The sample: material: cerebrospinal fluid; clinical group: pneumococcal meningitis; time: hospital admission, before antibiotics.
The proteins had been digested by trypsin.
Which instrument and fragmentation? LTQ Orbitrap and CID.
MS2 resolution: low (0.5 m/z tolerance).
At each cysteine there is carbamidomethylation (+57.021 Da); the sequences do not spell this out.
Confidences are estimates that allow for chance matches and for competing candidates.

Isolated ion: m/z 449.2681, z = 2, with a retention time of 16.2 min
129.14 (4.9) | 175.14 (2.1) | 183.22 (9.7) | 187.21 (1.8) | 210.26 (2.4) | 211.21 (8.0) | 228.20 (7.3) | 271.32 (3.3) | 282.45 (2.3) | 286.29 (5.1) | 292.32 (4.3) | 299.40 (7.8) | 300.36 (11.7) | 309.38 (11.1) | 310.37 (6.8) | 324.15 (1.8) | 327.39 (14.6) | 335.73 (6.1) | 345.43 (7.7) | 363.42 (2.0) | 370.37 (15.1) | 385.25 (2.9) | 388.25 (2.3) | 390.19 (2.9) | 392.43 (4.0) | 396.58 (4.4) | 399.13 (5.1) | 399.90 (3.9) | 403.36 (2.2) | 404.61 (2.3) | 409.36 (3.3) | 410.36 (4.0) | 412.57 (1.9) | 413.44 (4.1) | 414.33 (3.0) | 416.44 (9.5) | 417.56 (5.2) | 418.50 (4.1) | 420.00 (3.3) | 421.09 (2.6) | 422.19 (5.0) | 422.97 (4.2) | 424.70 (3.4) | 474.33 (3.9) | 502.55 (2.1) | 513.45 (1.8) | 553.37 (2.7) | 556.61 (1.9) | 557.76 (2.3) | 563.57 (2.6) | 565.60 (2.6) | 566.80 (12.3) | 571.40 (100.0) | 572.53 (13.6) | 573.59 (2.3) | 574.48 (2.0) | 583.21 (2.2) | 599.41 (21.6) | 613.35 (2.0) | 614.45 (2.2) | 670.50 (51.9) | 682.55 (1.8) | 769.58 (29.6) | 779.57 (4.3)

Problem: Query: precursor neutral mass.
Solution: It comes to 896.522 Da, via (m/z − 1.00728) × 2.

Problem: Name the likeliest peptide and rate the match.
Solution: KVVPEGIR [99%]

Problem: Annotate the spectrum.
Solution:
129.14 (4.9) [n/a] | 175.14 (2.1) [y(1)] | 183.22 (9.7) [n/a] | 187.21 (1.8) [n/a] | 210.26 (2.4) [b(2)-H2O] | 211.21 (8.0) [b(2)-NH3] | 228.20 (7.3) [b(2)] | 271.32 (3.3) [y(2)-NH3] | 282.45 (2.3) [n/a] | 286.29 (5.1) [n/a] | 292.32 (4.3) [n/a] | 299.40 (7.8) [a(3)] | 300.36 (11.7) [n/a] | 309.38 (11.1) [b(3)-H2O] | 310.37 (6.8) [n/a] | 324.15 (1.8) [n/a] | 327.39 (14.6) [b(3)] | 335.73 (6.1) [n/a] | 345.43 (7.7) [y(3)] | 363.42 (2.0) [n/a] | 370.37 (15.1) [n/a] | 385.25 (2.9) [n/a] | 388.25 (2.3) [n/a] | 390.19 (2.9) [n/a] | 392.43 (4.0) [n/a] | 396.58 (4.4) [n/a] | 399.13 (5.1) [n/a] | 399.90 (3.9) [n/a] | 403.36 (2.2) [n/a] | 404.61 (2.3) [n/a] | 409.36 (3.3) [n/a] | 410.36 (4.0) [n/a] | 412.57 (1.9) [n/a] | 413.44 (4.1) [n/a] | 414.33 (3.0) [n/a] | 416.44 (9.5) [n/a] | 417.56 (5.2) [n/a] | 418.50 (4.1) [n/a] | 420.00 (3.3) [n/a] | 421.09 (2.6) [n/a] | 422.19 (5.0) [n/a] | 422.97 (4.2) [n/a] | 424.70 (3.4) [n/a] | 474.33 (3.9) [y(4)] | 502.55 (2.1) [n/a] | 513.45 (1.8) [n/a] | 553.37 (2.7) [n/a] | 556.61 (1.9) [n/a] | 557.76 (2.3) [n/a] | 563.57 (2.6) [n/a] | 565.60 (2.6) [n/a] | 566.80 (12.3) [n/a] | 571.40 (100.0) [y(5)] | 572.53 (13.6) [y(5) 13C] | 573.59 (2.3) [n/a] | 574.48 (2.0) [n/a] | 583.21 (2.2) [n/a] | 599.41 (21.6) [n/a] | 613.35 (2.0) [n/a] | 614.45 (2.2) [n/a] | 670.50 (51.9) [y(6)] | 682.55 (1.8) [n/a] | 769.58 (29.6) [y(7)] | 779.57 (4.3) [n/a]

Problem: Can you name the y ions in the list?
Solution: y1, y3, y4, y5, y6 and y7.

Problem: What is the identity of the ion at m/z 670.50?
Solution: The signal at m/z 670.50 corresponds to y(6), namely the last 6 residues (VPEGIR), charge 1+.

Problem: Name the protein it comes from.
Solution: Complement C3 (C3, P01024), residues 930 to 937.